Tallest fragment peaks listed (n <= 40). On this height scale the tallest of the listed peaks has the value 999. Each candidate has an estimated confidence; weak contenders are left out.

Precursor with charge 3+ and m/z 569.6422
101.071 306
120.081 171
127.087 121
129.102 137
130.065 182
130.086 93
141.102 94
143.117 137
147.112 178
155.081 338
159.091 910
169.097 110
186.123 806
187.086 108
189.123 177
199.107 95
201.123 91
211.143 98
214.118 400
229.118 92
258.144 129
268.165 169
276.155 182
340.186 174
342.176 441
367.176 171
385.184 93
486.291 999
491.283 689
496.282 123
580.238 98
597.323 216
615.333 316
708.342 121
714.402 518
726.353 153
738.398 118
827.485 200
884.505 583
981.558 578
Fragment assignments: {"147.112": "y1 +K", "276.155": "y2 +E", "486.291": "y4 +PL", "615.333": "y5 +E", "714.402": "y6 +V", "827.485": "y7 +L", "884.505": "y8 +G", "981.558": "y9 +P", "491.283": "y9^2", "214.118": "b2 +NV", "342.176": "b3 +Q", "726.353": "b6 +PTW", "129.102": "y1-18", "130.086": "y1-17", "258.144": "y2-18", "597.323": "y5-18", "738.398": "y13-18^2", "708.342": "b6-18", "186.123": "a2", "127.087": "int PG-28", "155.081": "int PG", "199.107": "int PT", "201.123": "int VE-28", "211.143": "int PL", "229.118": "int VE", "268.165": "int PGL", "340.186": "int EPL", "367.176": "int PTW-18", "385.184": "int PTW", "101.071": "Imm-Q", "159.091": "Imm-W"}
Sequences that fit:
1) NVQPTWPGLVEPLEK [confident]
PTMs: none
Elemental formula: C79H123N19O23
Calculated mass: 1705.9039 Da
Matched intensity: 89%
Bond coverage: 10 of 14
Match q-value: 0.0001
Protein match: oligopeptidase A (AXG93_4079s1310, A0A176VT97)
Organism: Marchantia polymorpha
Precursor neutral mass: 1705.905 Da
Residues whose order the peaks leave open: N1-V2, P4-W6, P12-L13

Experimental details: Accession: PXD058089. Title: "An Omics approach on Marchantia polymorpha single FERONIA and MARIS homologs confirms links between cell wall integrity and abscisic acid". Organism of origin: Marchantia polymorpha. The sample: run type: fraction series; material: thallus with rhizoids; pooled conditions: Tak-1, Tak-2, Mpfer-1, Mpmri-1; extract: strong cation exchange fractionation; fraction: SCX fraction 6. Peptides were produced with trypsin as the protease. Data were collected with HCD fragmentation on Q Exactive Plus.